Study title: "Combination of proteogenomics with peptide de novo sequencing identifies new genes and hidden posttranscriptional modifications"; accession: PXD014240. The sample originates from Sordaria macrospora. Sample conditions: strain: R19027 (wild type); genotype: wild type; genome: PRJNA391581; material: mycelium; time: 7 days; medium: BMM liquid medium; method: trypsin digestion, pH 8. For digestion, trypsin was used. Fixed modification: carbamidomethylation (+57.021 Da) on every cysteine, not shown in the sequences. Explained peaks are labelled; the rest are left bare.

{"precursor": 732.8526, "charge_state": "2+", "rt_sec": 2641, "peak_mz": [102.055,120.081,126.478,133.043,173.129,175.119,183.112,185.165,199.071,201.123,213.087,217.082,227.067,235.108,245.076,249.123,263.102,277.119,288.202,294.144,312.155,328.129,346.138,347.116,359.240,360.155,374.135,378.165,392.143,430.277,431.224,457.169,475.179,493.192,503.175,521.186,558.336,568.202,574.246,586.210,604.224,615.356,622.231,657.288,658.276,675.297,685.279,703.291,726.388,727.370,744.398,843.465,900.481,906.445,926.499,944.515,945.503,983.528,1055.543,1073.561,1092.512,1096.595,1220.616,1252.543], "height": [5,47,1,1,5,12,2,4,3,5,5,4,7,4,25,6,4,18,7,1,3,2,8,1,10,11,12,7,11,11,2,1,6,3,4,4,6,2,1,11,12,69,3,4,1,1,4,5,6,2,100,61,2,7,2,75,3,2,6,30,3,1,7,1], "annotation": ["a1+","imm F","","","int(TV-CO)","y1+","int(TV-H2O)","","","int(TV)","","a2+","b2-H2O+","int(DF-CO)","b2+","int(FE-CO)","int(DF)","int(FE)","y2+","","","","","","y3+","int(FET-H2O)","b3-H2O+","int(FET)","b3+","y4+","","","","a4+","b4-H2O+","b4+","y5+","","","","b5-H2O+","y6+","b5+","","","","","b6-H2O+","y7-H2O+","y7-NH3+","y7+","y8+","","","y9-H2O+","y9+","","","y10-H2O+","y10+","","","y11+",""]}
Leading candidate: EDFETVEGQAALR
Estimated confidence: confident
Molecular formula: C62H97N17O24
Theoretical neutral mass: 1463.6892 Da
Matched intensity: 88%
Backbone bonds with an ion: 11 of 12
Protein's organism: Sordaria macrospora